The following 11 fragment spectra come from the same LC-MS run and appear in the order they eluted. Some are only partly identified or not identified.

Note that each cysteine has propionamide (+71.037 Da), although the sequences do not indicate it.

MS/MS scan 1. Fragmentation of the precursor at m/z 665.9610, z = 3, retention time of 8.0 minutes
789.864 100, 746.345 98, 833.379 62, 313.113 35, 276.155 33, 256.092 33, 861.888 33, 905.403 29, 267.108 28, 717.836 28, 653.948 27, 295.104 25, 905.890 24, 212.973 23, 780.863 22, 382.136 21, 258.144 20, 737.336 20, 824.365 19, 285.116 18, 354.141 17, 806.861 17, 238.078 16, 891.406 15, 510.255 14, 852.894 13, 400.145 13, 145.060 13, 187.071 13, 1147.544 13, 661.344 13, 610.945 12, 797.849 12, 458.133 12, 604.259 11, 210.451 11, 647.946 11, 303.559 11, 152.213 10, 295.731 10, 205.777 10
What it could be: {"EGSGSSGTGEQKDN[Deamidated]QKEEK": "90%", "EGSGSSGTGEQKDNQ[Deamidated]KEEK": "5%"}
Too few site-determining ions to place the modification firmly.
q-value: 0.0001
Fragment ions, taking the likeliest candidate: 276.16: y2, 661.34: y5, 891.41: y7, 510.26: y8^2, 1147.54: y9, 717.84: y12^2, 746.35: y13^2, 789.86: y14^2, 833.38: y15^2, 861.89: y16^2, 905.40: y17^2, 187.07: b2, 258.14: y2-H2O, 737.34: y13-H2O^2, 780.86: y14-H2O^2, 824.37: y15-H2O^2, 852.89: y16-H2O^2, 256.09: b3-H2O, 313.11: b4-H2O, 400.15: b5-H2O, 145.06: internal GS

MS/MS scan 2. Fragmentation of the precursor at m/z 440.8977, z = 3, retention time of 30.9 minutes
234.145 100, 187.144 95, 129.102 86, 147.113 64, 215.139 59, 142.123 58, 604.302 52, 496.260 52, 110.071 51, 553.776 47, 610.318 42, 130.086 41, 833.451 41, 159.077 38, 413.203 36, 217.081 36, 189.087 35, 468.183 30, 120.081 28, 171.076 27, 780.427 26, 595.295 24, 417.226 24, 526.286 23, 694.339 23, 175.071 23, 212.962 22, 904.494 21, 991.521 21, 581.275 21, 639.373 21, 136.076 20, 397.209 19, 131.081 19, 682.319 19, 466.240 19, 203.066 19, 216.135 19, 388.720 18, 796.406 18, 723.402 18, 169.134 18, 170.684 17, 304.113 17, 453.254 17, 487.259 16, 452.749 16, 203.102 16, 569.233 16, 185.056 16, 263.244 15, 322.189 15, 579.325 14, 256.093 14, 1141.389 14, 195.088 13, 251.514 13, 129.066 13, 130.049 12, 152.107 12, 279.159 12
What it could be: not identified

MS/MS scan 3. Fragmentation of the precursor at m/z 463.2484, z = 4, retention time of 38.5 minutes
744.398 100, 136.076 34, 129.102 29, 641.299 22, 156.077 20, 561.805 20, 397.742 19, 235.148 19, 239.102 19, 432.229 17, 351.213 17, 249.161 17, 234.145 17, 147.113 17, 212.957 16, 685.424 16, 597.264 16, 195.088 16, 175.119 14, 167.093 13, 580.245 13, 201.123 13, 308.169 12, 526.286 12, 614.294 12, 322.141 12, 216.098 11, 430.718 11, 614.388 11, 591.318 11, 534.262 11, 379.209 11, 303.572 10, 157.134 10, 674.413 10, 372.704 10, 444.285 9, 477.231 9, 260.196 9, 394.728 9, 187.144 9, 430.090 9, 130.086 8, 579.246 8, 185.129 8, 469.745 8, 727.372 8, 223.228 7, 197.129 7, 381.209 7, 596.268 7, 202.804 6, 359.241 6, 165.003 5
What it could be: {"TNVNGGAIALGHPLAGSGSR as its M+1 isotope": "90%"}
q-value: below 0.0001
Fragment ions: 175.12: y1, 534.26: y6, 744.40: y8, 372.70: y8^2, 469.75: y10^2, 526.29: y11^2, 561.81: y12^2, 216.10: b2, 614.29: b7, 727.37: b8, 432.23: y9-H2O^2, 597.26: b7-NH3, 308.17: internal LGH, 379.21: internal ALGH

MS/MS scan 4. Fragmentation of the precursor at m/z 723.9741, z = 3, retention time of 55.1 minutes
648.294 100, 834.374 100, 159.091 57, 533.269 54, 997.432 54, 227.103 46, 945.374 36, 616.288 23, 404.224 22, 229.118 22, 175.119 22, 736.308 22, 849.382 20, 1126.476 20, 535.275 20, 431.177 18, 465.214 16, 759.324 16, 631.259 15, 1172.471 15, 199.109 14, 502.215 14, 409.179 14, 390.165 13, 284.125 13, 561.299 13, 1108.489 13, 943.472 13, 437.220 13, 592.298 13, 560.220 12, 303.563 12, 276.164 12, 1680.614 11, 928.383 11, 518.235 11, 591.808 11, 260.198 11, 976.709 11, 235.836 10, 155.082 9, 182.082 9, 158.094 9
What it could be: {"APWM[Oxidation]EQEGPEYWDEQTR as its M+2 isotope": "85%", "APW[Oxidation]MEQEGPEYWDEQTR as its M+2 isotope": "10%"}
Too few site-determining ions to place the modification firmly.
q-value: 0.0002
Fragment ions, taking the likeliest candidate: 175.12: y1, 276.16: y2, 404.22: y3, 533.27: y4, 648.29: y5, 834.37: y6, 997.43: y7, 1126.48: y8, 502.22: b4, 631.26: b5, 759.32: b6, 945.37: b8, 158.09: y1-NH3, 409.18: y6-NH3^2, 1108.49: y8-H2O, 155.08: internal GP, 199.11: internal PE-CO, 227.10: internal PE, 284.13: internal EGP, 390.17: internal PEY, 431.18: internal PWM[Oxidation], 560.22: internal PWM[Oxidation]E, 159.09: imm. W

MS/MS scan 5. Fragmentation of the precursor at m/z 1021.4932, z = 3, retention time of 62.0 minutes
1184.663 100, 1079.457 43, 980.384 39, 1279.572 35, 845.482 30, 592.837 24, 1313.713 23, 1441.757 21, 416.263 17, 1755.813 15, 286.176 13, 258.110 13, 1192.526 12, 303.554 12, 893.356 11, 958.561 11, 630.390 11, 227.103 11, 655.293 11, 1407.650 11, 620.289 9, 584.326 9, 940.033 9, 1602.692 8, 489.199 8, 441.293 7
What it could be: {"TAITDETECQEQTVQEPEINTTLQIR as its M+1 isotope": "90%"}
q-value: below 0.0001
Fragment ions: 416.26: y3, 630.39: y5, 845.48: y7, 958.56: y8, 1184.66: y10, 592.84: y10^2, 1313.71: y11, 1441.76: y12, 286.18: b3, 584.33: y10-NH3^2, 1602.69: b14-H2O, 227.10: internal EP, 258.11: internal QE

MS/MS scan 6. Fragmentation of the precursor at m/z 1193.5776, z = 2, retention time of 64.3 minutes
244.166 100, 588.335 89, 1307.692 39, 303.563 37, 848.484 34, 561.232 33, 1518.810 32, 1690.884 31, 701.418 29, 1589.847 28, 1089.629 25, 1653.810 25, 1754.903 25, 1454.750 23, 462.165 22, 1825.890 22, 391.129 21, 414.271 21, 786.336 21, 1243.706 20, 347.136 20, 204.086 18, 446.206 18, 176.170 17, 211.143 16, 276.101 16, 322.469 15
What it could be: {"VAM[Oxidation]QDATAQMAM[Dioxidation]LQFISSGLPK": "55%", "VAM[Oxidation]QDATAQM[Dioxidation]AMLQFISSGLPK": "30%"}
Too few site-determining ions to place the modification firmly.
Fragment ions, taking the likeliest candidate: 244.17: y2, 414.27: y4, 588.34: y6, 701.42: y7, 848.48: y8, 1089.63: y10, 446.21: b4, 561.23: b5, 786.34: b8-H2O, 211.14: internal LP, 276.10: internal M[Oxidation]Q, 347.14: internal AM[Oxidation]Q, 391.13: internal M[Oxidation]QD, 462.17: internal AM[Oxidation]QD

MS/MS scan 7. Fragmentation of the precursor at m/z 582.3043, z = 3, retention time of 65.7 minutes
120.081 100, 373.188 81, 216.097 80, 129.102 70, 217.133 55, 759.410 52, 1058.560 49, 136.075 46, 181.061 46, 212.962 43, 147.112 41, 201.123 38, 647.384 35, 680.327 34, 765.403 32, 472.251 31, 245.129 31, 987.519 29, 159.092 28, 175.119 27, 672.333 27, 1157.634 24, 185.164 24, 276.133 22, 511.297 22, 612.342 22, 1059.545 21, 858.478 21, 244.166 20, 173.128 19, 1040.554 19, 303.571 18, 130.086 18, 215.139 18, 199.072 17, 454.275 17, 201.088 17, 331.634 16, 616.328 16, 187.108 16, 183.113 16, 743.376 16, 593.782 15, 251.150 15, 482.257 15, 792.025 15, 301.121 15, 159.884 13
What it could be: {"SQPFQVAEVFTGHLGK": "99%"}
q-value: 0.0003 | Cleavage: one end was not made by the enzyme
Fragment ions: 147.11: y1, 454.28: y4, 511.30: y5, 612.34: y6, 759.41: y7, 858.48: y8, 987.52: y9, 1058.56: y10, 1157.63: y11, 765.40: y14^2, 216.10: b2, 129.10: y1-H2O, 130.09: y1-NH3, 187.11: y2-NH3, 1040.55: y10-H2O, 199.07: b2-NH3, 373.19: internal QPF, 472.25: internal PFQV, 672.33: internal PFQVAE, 120.08: imm. F

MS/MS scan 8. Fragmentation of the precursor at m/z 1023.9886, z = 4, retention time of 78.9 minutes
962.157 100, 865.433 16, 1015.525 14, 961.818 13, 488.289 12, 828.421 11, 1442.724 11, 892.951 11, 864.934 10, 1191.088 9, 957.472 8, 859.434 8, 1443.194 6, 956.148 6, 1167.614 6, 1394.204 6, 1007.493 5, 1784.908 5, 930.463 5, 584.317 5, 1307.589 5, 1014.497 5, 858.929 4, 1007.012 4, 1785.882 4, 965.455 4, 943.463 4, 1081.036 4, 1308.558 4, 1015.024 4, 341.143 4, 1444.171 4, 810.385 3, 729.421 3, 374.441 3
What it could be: {"SSPSLTILAGGHCDDSVGYFVEPCIVETKDPQDPIMK as its M+2 isotope": "60%"}
Fragment ions: 488.29: y4, 828.42: y7, 943.46: y8, 1784.91: y15, 892.95: y15^2, 957.47: y16^2, 1007.01: y17^2, 341.14: b4-H2O

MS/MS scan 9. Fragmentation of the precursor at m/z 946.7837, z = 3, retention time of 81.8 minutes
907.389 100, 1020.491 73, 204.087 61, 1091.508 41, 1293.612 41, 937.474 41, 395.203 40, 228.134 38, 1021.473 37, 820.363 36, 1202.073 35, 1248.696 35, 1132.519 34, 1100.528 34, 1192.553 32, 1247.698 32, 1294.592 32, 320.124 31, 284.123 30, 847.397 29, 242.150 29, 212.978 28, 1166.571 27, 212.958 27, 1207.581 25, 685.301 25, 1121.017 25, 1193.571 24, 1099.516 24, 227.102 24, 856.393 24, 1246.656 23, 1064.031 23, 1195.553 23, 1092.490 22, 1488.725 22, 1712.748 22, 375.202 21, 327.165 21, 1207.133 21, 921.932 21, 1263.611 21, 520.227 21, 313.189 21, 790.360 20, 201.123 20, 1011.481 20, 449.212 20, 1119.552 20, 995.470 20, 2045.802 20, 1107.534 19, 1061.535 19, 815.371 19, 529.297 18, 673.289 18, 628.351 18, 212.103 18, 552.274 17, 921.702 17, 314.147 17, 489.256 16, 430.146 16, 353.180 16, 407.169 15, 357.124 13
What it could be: {"AISTGVQ[Deamidated]AGIPMPCFTTALSFYDGYR": "60%", "AISTGVQAGIPMPCFTTALSFYDGYR as its M+1 isotope": "30%"}
A deamidated peptide is hard to tell from a heavier isotope of the unmodified one.
Fragment ions, taking the likeliest candidate: 395.20: y3, 673.29: y5, 820.36: y6, 907.39: y7, 1020.49: y8, 1091.51: y9, 1192.55: y10, 1293.61: y11, 856.39: y14^2, 529.30: b6, 847.40: y14-H2O^2, 1207.58: b13-NH3, 242.15: internal AGI

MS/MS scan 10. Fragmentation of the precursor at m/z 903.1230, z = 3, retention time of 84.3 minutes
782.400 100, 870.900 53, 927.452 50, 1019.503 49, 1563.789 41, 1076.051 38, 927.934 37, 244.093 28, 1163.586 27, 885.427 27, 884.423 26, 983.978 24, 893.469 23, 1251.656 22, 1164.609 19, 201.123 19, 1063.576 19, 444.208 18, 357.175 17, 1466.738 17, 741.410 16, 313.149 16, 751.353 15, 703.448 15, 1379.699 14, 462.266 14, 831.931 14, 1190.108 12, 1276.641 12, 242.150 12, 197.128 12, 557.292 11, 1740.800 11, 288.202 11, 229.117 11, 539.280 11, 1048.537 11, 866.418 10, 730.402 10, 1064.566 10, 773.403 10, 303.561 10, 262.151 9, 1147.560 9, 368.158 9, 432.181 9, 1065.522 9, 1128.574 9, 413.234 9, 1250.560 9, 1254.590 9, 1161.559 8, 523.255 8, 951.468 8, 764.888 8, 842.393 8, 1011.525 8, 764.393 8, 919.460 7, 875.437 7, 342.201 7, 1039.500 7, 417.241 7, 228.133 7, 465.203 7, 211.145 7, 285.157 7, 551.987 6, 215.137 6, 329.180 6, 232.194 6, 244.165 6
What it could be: {"SLQDIIAILGM[Dioxidation]DELSEEDKLTVSR": "85%"}
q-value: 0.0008
Fragment ions: 262.15: y2, 462.27: y4, 703.45: y6, 1163.59: y10, 842.39: y14^2, 1740.80: y15, 870.90: y15^2, 927.45: y16^2, 983.98: y17^2, 1019.50: y18^2, 1076.05: y19^2, 1190.11: y21^2, 201.12: b2, 329.18: b3, 444.21: b4, 557.29: b5, 741.41: b7, 539.28: b5-H2O, 342.20: internal DII, 357.18: internal LQD

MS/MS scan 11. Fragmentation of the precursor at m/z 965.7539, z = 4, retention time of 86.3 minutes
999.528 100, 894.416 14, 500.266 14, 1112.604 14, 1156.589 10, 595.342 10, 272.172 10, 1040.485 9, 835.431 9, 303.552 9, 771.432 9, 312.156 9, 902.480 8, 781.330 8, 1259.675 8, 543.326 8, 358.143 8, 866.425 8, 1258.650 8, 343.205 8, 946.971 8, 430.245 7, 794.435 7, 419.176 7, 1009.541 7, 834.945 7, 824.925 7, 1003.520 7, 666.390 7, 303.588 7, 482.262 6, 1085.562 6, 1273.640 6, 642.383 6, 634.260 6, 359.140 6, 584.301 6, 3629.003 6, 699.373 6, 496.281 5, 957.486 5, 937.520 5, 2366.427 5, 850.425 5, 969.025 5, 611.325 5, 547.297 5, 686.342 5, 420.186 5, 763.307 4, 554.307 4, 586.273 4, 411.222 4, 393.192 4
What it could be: {"ALPDVVAQYQALGAELNVLPFCSQFIPMEVISAPR as its M+2 isotope": "75%", "ALPDVVAQYQALGAELN[Deamidated]VLPFCSQFIPMEVISAPR as its M+1 isotope": "20%"}
A deamidated peptide is hard to tell from a heavier isotope of the unmodified one.
Fragment ions, taking the likeliest candidate: 272.17: y2, 343.21: y3, 430.25: y4, 543.33: y5, 642.38: y6, 771.43: y7, 902.48: y8, 999.53: y9, 500.27: y9^2, 1112.60: y10, 1259.68: y11, 824.93: y14^2, 946.97: y16^2, 1003.52: y17^2, 496.28: b5, 595.34: b6, 666.39: b7, 794.44: b8, 957.49: b9, 1085.56: b10, 1156.59: b11, 312.16: internal PDV, 358.14: internal PME, 411.22: internal PDVV, 419.18: internal PFC, 420.19: internal QYQ, 482.26: internal PDVVA, 634.26: internal PFCSQ, 781.33: internal PFCSQF

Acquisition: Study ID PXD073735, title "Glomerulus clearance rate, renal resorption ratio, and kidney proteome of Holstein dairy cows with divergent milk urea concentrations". The sample was taken from Bos taurus. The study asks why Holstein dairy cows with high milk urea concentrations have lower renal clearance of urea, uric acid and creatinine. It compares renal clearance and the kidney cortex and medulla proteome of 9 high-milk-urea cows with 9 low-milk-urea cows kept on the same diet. Sample conditions: strain: German Holstein; material: kidney cortex and medulla; medium: total mixed ration, 15% crude protein. Peptides were produced with trypsin as the protease. Mass spectrometer used: Q Exactive HF.